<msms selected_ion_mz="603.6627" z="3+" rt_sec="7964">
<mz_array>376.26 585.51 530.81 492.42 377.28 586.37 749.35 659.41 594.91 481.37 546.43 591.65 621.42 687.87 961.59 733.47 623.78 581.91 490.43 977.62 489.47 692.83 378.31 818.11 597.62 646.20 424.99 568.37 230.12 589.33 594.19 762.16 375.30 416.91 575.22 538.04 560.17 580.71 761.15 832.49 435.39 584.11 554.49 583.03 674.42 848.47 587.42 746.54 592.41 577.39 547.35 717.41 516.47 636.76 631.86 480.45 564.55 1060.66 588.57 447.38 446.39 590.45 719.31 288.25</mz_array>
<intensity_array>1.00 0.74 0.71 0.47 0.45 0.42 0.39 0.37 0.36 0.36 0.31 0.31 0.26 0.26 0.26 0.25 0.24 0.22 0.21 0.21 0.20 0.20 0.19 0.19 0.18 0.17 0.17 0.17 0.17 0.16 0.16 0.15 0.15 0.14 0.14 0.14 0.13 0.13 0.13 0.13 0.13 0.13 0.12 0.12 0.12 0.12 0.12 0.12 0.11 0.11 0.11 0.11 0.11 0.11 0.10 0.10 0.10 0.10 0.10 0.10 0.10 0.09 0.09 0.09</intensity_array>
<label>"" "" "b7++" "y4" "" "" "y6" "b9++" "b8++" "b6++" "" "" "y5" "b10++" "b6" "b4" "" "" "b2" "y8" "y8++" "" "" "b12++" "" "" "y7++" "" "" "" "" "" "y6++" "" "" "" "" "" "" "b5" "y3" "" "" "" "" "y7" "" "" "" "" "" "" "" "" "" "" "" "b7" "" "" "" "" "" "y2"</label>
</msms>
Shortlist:
- [+229.1629]-FLNEVEVQEGFLR (0.99)
Precursor error: -0.5 ppm
Share of listed intensity explained: 40%
Protein match: Activating signal cointegrator 1 complex subunit 1 (ASCC1, Q8N9N2)
Measured neutral mass: 1807.966 Da
Peptide ends: one end was not made by the enzyme

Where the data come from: The origin of the sample is Homo sapiens. Digestion was done with trypsin. Setup: Orbitrap Fusion Lumos, CID. Fragments were measured at unit resolution, so match them within 0.5 m/z.